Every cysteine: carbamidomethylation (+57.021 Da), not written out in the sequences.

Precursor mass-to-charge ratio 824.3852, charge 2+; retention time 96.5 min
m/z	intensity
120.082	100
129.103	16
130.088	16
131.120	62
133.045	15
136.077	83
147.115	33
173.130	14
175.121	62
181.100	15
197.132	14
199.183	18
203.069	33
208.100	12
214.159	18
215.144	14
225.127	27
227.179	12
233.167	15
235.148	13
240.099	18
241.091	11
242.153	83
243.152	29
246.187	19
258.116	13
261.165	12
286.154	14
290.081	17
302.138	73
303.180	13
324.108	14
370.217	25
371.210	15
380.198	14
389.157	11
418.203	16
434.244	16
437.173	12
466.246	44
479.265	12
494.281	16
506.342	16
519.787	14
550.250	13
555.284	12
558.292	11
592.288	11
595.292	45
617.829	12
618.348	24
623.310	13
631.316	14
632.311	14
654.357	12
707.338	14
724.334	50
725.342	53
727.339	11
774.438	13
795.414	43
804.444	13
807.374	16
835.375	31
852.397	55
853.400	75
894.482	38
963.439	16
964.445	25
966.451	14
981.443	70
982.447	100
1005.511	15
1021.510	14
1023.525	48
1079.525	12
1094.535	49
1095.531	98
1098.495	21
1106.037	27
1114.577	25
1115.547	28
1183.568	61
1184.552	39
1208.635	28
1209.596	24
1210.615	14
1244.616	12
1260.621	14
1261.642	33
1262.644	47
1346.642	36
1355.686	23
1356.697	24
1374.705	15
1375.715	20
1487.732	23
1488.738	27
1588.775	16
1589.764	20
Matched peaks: 147.115 [y1]; 246.187 [y2]; 506.342 [y4]; 795.414 [y6]; 894.482 [y7]; 1023.525 [y8]; 1183.568 [y9]; 592.288 [y9(2+)]; 1346.642 [y10]; 203.069 [b2]; 302.138 [b3]; 129.103 [y1-H2O]; 130.088 [y1-NH3]; 618.348 [y5-NH3]; 1005.511 [y8-H2O]; 389.157 [internal CEV]; 120.082 [Imm-F]; 133.045 [Imm-C(cam)]; 136.077 [Imm-Y]
Interpretation: SDVYCEVCEFLVK - 99%
Molecular formula: C72H110N16O24S2
Bond coverage: 9 of 12
Measured neutral mass: 1646.756 Da
Another precursor seems to contribute: LQQLFNHTMFILEQEEYQR, 3+, precursor 823.09. Ions: 175.121 [y1]; 242.153 [b2]; 303.180 [y2]; 466.246 [y3]; 595.292 [y4]; 724.334 [y5]; 852.397 [y6]; 981.443 [y7]

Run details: This sample is of Homo sapiens origin. Proteins were cut into peptides with trypsin. Fragmentation by HCD; spectra measured on Q Exactive.